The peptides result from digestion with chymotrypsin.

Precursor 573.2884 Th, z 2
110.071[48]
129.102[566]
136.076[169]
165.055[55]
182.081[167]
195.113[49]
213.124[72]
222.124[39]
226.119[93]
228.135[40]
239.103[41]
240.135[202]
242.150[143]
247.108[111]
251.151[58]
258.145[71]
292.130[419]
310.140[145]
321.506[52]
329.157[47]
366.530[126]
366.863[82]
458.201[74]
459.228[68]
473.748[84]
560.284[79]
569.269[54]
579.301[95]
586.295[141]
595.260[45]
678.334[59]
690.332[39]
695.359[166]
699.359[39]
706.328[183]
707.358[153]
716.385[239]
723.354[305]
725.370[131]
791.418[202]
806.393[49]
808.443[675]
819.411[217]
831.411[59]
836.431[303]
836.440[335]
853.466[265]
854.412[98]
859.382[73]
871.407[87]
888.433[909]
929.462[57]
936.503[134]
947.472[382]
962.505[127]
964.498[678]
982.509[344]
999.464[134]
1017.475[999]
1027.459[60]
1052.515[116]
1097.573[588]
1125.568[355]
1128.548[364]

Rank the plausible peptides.
KEGDRHLQY
ID confidence: very strong, 99%
Runners-up: none

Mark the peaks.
[(1017.475, "y8"), (888.433, "y7"), (964.498, "b8"), (808.443, "a7"), (292.130, "y2-H2O"), (947.472, "b8-NH3"), (836.440, "b7"), (723.354, "b6"), (716.385, "y5"), (819.411, "b7-NH3"), (240.135, "b2-H2O"), (706.328, "b6-NH3"), (136.076, "Imm-Y"), (182.081, "y1"), (695.359, "a6"), (310.140, "y2"), (242.150, "int. LQ"), (586.295, "b5"), (999.464, "y8-H2O"), (936.503, "a8"), (871.407, "y7-NH3"), (473.748, "b8-H2O²⁺"), (560.284, "y4"), (458.201, "int. EGDR"), (258.145, "b2"), (831.411, "y6"), (251.151, "int. HL"), (569.269, "b5-NH3"), (110.071, "Imm-H"), (329.157, "int. GDR"), (699.359, "y5-NH3")]

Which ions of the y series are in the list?
y1, y2, y4, y5, y6, y7 and y8.

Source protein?
arginine kinase (CELE_F32B5.1, O01854), residues 260 to 268; it is shared, with other genes numbering 2.

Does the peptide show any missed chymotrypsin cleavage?
Yes; the enzyme missed 1, after L7.

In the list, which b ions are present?
b2, b5, b6, b7 and b8.